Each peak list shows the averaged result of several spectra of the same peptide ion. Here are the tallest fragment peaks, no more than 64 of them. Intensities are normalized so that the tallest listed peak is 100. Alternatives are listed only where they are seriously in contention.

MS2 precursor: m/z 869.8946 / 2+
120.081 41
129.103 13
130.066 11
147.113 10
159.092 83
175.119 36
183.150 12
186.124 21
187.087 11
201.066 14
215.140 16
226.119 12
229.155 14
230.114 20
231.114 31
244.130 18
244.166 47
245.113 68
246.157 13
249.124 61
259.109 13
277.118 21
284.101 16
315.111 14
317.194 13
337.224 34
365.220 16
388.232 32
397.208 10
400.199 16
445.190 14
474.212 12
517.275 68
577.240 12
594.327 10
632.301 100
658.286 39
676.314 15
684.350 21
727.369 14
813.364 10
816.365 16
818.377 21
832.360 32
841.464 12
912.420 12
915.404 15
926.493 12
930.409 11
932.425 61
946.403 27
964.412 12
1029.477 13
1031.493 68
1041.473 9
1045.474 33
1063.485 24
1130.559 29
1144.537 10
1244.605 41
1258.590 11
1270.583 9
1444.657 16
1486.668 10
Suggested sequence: EFWNVV(diox)NWDEAAAR - 0.99
PTMs: dioxidation on V6
Elemental formula: C78H107N21O25
Calculated monoisotopic mass: 1737.7747 Da
Explained intensity: 47%
Organism: Escherichia coli
Fragment matches: 120.081: immonium F | 159.092: immonium W | 175.119: y1 | 246.157: y2 | 249.124: a2 | 259.109: b2-H2O | 277.118: b2 | 317.194: y3 | 388.232: y4 | 400.199: internal WNV | 445.190: b3-H2O | 517.275: y5 | 577.240: b4 | 632.301: y6 | 676.314: b5 | 818.377: y7 | 915.404: y8-NH3 | 932.425: y8 | 1045.474: y9-H2O | 1063.485: y9 | 1144.537: y10-H2O | 1258.590: y11-H2O | 1444.657: y12-H2O

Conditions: The analysed material came from Escherichia coli. Fragmentation used: HCD.